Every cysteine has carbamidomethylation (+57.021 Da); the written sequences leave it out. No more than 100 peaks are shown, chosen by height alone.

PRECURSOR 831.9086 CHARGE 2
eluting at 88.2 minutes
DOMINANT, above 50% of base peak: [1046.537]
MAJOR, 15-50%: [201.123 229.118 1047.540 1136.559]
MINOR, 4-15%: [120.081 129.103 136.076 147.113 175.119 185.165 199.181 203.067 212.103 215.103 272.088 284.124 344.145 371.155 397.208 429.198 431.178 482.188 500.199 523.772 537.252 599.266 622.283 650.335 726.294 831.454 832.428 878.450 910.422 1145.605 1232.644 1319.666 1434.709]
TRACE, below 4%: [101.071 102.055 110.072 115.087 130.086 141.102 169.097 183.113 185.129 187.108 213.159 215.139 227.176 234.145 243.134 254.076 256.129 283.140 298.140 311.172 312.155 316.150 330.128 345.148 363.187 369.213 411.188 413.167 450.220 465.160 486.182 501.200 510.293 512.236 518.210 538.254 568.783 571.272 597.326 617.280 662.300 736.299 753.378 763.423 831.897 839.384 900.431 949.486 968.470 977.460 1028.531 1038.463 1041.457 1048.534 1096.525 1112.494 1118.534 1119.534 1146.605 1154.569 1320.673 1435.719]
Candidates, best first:
1. DLDSSVPADIISSTDK [0.99]
Modifications: none; Molecular formula: C69H115N17O30; Precursor mass error: +1.8 ppm; Cleavages seen: 13 of 15; From protein: 2-oxoglutarate dehydrogenase complex component E1 (OGDH, Q02218); Protein's organism: Homo sapiens; Observed mass: 1661.803 Da; Stretches of unproven order: D1-L2, T14-D15
Labelled peaks: 129.103 -> y1-H2O, 130.086 -> y1-NH3, 141.102 -> internal PA-CO, 147.113 -> y1, 169.097 -> internal PA, 187.108 -> internal SV, 199.181 -> internal II-CO, 201.123 -> a2, 203.067 -> internal DS, 227.176 -> internal II, 229.118 -> b2, 284.124 -> internal PAD, 316.150 -> a3, 344.145 -> b3, 345.148 -> b3 M+1, 363.187 -> y3, 397.208 -> internal PADI, 413.167 -> b4-H2O, 431.178 -> b4, 450.220 -> y4, 500.199 -> b5-H2O, 501.200 -> b5-H2O M+1, 510.293 -> internal PADII, 518.210 -> b5, 523.772 -> y10^2, 537.252 -> y5, 538.254 -> y5 M+1, 597.326 -> internal PADIIS, 599.266 -> b6-H2O, 617.280 -> b6, 650.335 -> y6, 763.423 -> y7, 878.450 -> y8, 949.486 -> y9, 1028.531 -> y10-H2O, 1046.537 -> y10, 1047.540 -> y10 M+1, 1145.605 -> y11, 1146.605 -> y11 M+1, 1232.644 -> y12, 1319.666 -> y13, 1320.673 -> y13 M+1, 1434.709 -> y14, 1435.719 -> y14 M+1

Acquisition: Taxon: Homo sapiens. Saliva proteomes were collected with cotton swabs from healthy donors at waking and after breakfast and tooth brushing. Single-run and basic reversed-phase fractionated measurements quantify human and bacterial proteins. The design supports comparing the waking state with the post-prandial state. Sample conditions: material: saliva; clinical group: healthy; fraction: 4. MS2 fragmentation method: HCD.